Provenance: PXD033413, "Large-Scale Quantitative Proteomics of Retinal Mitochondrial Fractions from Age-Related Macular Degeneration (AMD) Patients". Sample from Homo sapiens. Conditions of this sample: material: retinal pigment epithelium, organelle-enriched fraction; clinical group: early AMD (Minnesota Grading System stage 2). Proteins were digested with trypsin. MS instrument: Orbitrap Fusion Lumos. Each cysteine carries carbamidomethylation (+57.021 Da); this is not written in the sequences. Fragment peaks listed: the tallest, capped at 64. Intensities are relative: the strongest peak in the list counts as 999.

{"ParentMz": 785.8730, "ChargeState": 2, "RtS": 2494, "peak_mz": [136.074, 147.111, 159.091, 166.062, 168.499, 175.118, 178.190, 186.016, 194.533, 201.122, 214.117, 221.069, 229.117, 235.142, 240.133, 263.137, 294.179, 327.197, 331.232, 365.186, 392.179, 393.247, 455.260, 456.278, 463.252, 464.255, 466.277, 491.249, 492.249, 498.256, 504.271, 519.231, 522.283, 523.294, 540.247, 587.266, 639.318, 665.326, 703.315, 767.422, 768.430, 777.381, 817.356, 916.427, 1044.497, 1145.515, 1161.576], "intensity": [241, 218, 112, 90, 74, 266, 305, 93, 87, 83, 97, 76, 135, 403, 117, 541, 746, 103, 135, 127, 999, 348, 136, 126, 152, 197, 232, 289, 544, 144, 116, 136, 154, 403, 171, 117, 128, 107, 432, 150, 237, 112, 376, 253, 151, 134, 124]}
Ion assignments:
mz,ion
175.118,y1 +R
519.231,y4 +PSC
703.315,y6 +PS
817.356,y7 +N
916.427,y8 +V
240.133,b2 +[-17.0265]-QK
159.091,imm W
Assignment: [-17.0265]-QKWTQVNPSPSCR, 0.99
Modifications: cyclisation to pyroglutamate on the N-terminus
Chemical formula: C67H103N21O21S
Matched intensity: 16%
Protein match: Retinal-specific phospholipid-transporting ATPase ABCA4 (ABCA4, P78363)
Position in protein: 1477-1489
Precursor neutral mass: 1569.731 Da
Residues the ladder does not order: Q1-K2, W3-Q5, P8-S9, P10-C12